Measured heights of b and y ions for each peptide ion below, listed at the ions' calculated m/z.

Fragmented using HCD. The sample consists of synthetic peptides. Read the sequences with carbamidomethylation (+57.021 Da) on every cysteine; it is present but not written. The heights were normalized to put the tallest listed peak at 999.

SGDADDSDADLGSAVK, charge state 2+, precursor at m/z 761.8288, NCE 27
260.088  999 b3+; 1192.533  913 y12+; 1077.506  892 y11+; 962.479  793 y10+; 875.447  550 y9+; 461.272  456 y5+; 760.420  429 y8+; 446.152  421 b5+;
331.125  376 b4+; 574.356  326 y6+; 147.113  300 y1+; 145.061  280 b2+; 1263.570  236 y13+; 689.383  223 y7+; 561.179  223 b6+; 246.181  153 y2+;
317.218  146 y3+; 404.250  91 y4+

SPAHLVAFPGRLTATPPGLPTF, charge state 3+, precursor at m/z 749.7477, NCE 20
942.528  999 b19++; 364.187  941 y3+; 760.423  260 b15++; 728.398  149 y7+; 885.986  126 b18++; 1519.838  45 b15+; 709.899  41 b14++; 823.446  38 b8+;
267.134  37 y2+; 605.341  34 b6+; 506.272  30 b5+; 676.378  27 b7+; 166.086  24 y1+; 1041.578  23 b21++; 477.271  16 y4+; 808.949  14 b16++;
631.345  14 y6+; 674.380  13 b13++; 393.188  12 b4+; 829.445  12 y8+; 712.898  7 y14++; 857.475  7 b17++; 1418.790  6 b14+; 567.314  5 b11++;
623.856  5 b12++; 534.292  3 y5+; 900.483  3 y9+; 1347.753  2 b13+; 412.227  2 b8++; 185.092  2 b2+; 664.372  2 y13++; 1001.530  1 y10+

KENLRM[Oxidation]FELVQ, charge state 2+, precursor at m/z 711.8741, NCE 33
147.076  999 y1+; 589.305  688 b9++; 532.763  530 b8++; 246.145  347 y2+; 638.840  284 b10++; 1064.519  122 b8+; 1177.603  119 b9+; 1276.672  78 b10+;
468.242  45 b7++; 641.373  45 b5+; 258.145  37 b2+; 1165.603  25 y9+; 938.476  25 y7+; 372.188  20 b3+; 1294.646  19 y10+; 359.229  18 y3+;
935.477  14 b7+; 788.408  13 b6+; 485.272  11 b4+; 488.271  9 y4+; 394.708  6 b6++; 1051.560  5 y8+

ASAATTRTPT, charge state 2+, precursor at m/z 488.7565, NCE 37
676.362  999 y6+; 747.400  844 y7+; 159.076  486 b2+; 575.315  466 y5+; 818.437  412 y8+; 217.118  410 y2+; 230.114  269 b3+; 474.267  112 y4+

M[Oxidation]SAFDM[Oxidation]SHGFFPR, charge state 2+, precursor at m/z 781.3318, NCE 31
623.330  999 y5+; 235.075  960 b2+; 760.389  772 y6+; 272.172  679 y2+; 306.112  677 b3+; 847.421  534 y7+; 419.240  528 y3+; 175.119  502 y1+;
1109.483  281 y9+; 994.456  241 y8+; 628.779  239 y10++; 566.309  226 y4+; 568.207  113 b5+; 1256.552  110 y10+; 497.732  72 y8++

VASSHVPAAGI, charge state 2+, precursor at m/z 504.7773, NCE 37
482.236  999 b5+; 581.304  989 b6+; 189.123  714 y2+; 132.102  544 y1+; 428.250  307 y5+; 171.113  235 b2+; 749.394  169 b8+; 260.160  90 y3+;
877.453  70 b10+; 455.243  57 y10++; 820.431  42 b9+; 678.357  37 b7+; 527.319  30 y6+; 909.479  26 y10+; 838.442  23 y9+; 331.198  19 y4+;
291.156  18 b6++; 258.145  16 b3+; 375.201  15 b8++; 339.682  12 b7++; 345.177  12 b4+; 751.410  11 y8+; 410.719  8 b9++

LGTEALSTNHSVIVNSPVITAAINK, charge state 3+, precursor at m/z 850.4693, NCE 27
926.567  999 y9+; 1127.642  597 y11+; 463.787  482 y9++; 1210.606  395 b12+; 605.807  360 b12++; 1323.690  344 b13+; 730.446  343 y7+; 1013.599  326 y10+;
617.362  304 y6+; 1226.710  240 y12+; 662.349  234 b13++; 1039.584  229 y20++; 983.042  199 y19++; 1422.759  158 b14+; 556.273  158 b11++; 812.420  151 b16++;
261.156  147 y2+; 1075.102  141 y21++; 472.240  138 b5+; 829.514  125 y8+; 1339.794  125 y13+; 445.277  120 y4+; 516.314  115 y5+; 1623.834  93 b16+;
1218.658  91 y24++; 272.160  87 b3+; 1139.624  86 y22++; 374.240  77 y3+; 507.303  75 y10++; 1111.538  72 b11+; 585.324  71 b6+; 711.883  69 b14++;
939.526  64 y18++; 401.203  63 b4+; 768.904  59 b15++; 1536.802  54 b15+; 171.113  53 b2+; 1024.506  50 b10+; 831.981  29 y16++; 512.757  27 b10++;
910.481  25 b18++; 1525.895  22 y15+; 1438.863  21 y14+; 672.356  20 b7+; 1190.148  16 y23++

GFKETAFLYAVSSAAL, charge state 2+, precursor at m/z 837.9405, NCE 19
781.388  999 b7+; 781.409  999 y8+; 1227.641  919 b11+; 894.472  894 b8+; 894.493  894 y9+; 772.393  842 b15++; 448.240  761 y5+; 1057.535  739 b9+;
634.320  587 b6+; 618.346  586 y7+; 1128.572  433 b10+; 203.139  415 y2+; 736.875  395 b14++; 614.324  313 b11++; 547.309  310 y6+; 564.790  222 b10++;
274.176  183 y3+; 657.840  173 b12++; 563.282  169 b5+; 1314.673  163 b12+; 1472.742  149 b14+; 361.208  147 y4+; 1041.562  140 y10+; 1401.705  98 b13+;
701.356  93 b13++; 462.235  85 b4+; 132.102  78 y1+; 333.192  43 b3+; 1112.599  38 y11+; 1543.779  29 b15+; 735.896  27 y14++

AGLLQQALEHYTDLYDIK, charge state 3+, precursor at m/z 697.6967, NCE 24
868.928  999 y14++; 925.470  758 y15++; 242.150  749 b3+; 804.899  421 y13++; 260.197  342 y2+; 740.870  272 y12++; 355.234  267 b4+; 705.351  234 y11++;
147.113  130 y1+; 483.293  117 b5+; 1010.523  98 y17++; 867.446  92 y7+; 584.288  86 y9++; 651.371  85 y5+; 648.809  84 y10++; 916.447  64 b16++;
766.398  61 y6+; 682.388  60 b7+; 982.012  59 y16++; 1030.509  58 y8+; 720.859  51 b13++; 129.066  38 b2+; 1167.568  38 y9+; 538.287  38 y4+;
375.224  36 y3+; 531.291  32 b10++; 663.346  17 b12++; 612.822  15 b11++

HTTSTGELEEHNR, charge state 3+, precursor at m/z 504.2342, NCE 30
684.306  999 y5+; 714.305  921 b7+; 636.794  887 y11++; 555.263  742 y4+; 492.231  737 y8++; 687.318  631 y12++; 399.199  625 y6++; 426.221  610 y3+;
239.114  544 b2+; 797.390  358 y6+; 585.263  330 b6+; 586.271  319 y10++; 289.162  240 y2+; 542.755  192 y9++; 827.389  192 b8+; 213.614  185 y3++;
342.657  166 y5++; 956.432  113 b9+; 1085.475  112 b10+; 175.119  110 y1+; 278.135  109 y4++; 414.198  85 b8++; 611.770  85 b11++; 528.241  76 b5+;
463.720  73 y7++; 926.433  73 y7+; 1084.502  68 y9+; 357.656  66 b7++; 983.454  58 y8+

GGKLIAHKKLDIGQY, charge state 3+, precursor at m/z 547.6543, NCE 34
182.081  999 y1+; 356.229  621 b4+; 581.359  347 b11++; 637.901  270 b12++; 243.145  251 b3+; 469.313  216 b5+; 666.411  212 b13++; 730.441  195 b14++;
540.350  169 b6+; 677.409  101 b7+; 523.845  90 b10++; 339.208  84 b7++; 403.256  61 b8++; 467.303  60 b9++; 310.140  54 y2+; 805.504  43 b8+;
792.467  37 y14++; 115.050  35 b2+; 699.909  29 y12++; 1161.710  25 b11+; 367.161  21 y3+; 964.546  20 y8+; 643.367  15 y11++; 836.451  14 y7+;
933.599  13 b9+; 1046.683  13 b10+; 480.245  5 y4+; 1274.794  5 b12+; 1331.816  4 b13+